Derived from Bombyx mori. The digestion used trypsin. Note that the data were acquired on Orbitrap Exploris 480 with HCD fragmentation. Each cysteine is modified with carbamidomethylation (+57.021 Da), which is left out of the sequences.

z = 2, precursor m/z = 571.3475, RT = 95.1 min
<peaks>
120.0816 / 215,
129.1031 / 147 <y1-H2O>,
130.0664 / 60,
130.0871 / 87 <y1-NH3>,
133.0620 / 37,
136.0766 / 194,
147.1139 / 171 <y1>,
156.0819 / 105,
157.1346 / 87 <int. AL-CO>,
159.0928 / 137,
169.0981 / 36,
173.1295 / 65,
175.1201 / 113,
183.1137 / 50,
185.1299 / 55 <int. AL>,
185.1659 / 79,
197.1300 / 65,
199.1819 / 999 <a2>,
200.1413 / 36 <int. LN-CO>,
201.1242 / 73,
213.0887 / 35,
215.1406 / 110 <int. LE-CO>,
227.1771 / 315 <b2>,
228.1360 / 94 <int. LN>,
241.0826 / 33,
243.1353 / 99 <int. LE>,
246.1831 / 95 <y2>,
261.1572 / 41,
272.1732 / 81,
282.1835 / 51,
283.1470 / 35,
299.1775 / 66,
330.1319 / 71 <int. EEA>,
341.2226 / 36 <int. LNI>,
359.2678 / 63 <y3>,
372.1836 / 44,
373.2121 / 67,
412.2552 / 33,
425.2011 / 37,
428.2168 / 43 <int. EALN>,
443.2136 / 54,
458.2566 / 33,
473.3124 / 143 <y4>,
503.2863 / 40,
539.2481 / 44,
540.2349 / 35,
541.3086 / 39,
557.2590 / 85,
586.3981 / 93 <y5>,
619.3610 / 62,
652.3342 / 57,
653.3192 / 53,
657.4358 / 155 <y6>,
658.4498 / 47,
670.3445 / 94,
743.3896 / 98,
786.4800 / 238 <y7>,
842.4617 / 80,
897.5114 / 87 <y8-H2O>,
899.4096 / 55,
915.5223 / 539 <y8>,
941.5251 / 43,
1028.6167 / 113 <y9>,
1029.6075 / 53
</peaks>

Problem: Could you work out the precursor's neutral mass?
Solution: The neutral mass is 1140.680 Da, from (m/z − 1.00728) × 2.

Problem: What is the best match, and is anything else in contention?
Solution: {"LLEEALNIVK": "99%"}

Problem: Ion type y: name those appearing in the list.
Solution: y1, y2, y3, y4, y5, y6, y7, y8 and y9.

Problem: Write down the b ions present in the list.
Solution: b2.